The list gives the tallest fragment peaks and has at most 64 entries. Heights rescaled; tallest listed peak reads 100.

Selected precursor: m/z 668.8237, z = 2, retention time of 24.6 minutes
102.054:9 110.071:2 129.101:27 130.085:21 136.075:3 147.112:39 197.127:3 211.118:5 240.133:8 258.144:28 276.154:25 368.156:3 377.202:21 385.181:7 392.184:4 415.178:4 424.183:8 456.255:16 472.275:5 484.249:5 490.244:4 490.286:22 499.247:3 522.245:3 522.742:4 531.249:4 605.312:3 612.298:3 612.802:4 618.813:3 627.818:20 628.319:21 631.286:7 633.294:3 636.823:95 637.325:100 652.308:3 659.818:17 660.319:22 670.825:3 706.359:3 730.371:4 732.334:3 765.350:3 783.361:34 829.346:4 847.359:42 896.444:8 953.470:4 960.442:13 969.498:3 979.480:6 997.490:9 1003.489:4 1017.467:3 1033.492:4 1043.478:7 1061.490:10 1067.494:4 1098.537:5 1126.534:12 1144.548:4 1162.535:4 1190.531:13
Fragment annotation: 147.112: y1 | 276.154: y2 | 377.202: y3 | 490.286: y4 | 605.312: y5 | 385.181: b3 | 732.334: b6 | 847.359: b7 | 960.442: b8 | 1061.490: b9 | 1190.531: b10 | 129.101: y1-H2O | 130.085: y1-NH3 | 258.144: y2-H2O | 472.275: y4-H2O | 368.156: b3-NH3 | 829.346: b7-H2O | 1043.478: b9-H2O | 1033.492: a9 | 1162.535: a10 | 659.818: precursor-H2O²⁺ | 102.054: E immonium | 660.319: precursor-H2O²⁺ iso1
Candidate: QQQAFEDLTEK
How sure: medium

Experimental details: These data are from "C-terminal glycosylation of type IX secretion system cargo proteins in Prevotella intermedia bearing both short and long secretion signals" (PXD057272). Species sampled: Prevotella intermedia ATCC 25611 = DSM 20706. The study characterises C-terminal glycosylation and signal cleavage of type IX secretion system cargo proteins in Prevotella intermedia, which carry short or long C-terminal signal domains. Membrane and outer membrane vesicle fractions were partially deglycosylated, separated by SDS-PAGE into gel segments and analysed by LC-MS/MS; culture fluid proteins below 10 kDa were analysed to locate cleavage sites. Recorded for this sample: strain: ATCC 25611; medium: brain-heart infusion and tryptic soy broth with hemin, vitamin K and cysteine; time: 24 h growth. The protease here was trypsin. The experiment used Orbitrap Fusion Lumos as its mass spectrometer.